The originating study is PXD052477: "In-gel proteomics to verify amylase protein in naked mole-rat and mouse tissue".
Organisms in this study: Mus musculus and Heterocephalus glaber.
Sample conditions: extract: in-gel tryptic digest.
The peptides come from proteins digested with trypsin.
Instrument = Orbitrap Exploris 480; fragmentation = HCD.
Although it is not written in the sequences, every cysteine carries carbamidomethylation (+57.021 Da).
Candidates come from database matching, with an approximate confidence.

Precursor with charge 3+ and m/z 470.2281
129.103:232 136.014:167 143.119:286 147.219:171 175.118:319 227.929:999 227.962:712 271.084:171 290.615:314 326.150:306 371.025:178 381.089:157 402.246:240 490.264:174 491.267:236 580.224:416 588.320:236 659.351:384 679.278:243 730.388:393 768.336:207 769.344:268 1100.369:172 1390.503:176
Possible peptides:
1) RM[Oxidation]M[Oxidation]EVAAADVQR	confident
Modified residues: oxidation on M2 and oxidation on M3; Formula: C55H97N19O20S2; Theoretical neutral mass: 1407.6599 Da; Precursor error: +1.8 ppm; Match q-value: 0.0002; Taxon: Mus musculus; Precursor neutral mass: 1407.662 Da; Order not shown by the fragments: R1-E4, A8-D9, V10-Q11
Interpreted peaks:
129.103 232 ?
136.014 167 ?
143.119 286 ?
147.219 171 ?
175.118 319 y1
227.929 999 ?
227.962 712 ?
271.084 171 ?
290.615 314 b4²⁺
326.150 306 ?
371.025 178 ?
381.089 157 ?
402.246 240 y3
490.264 174 ?
491.267 236 ?
580.224 416 b4
588.320 236 y5
659.351 384 y6
679.278 243 ?
730.388 393 y7
768.336 207 ?
769.344 268 ?
1100.369 172 ?
1390.503 176 ?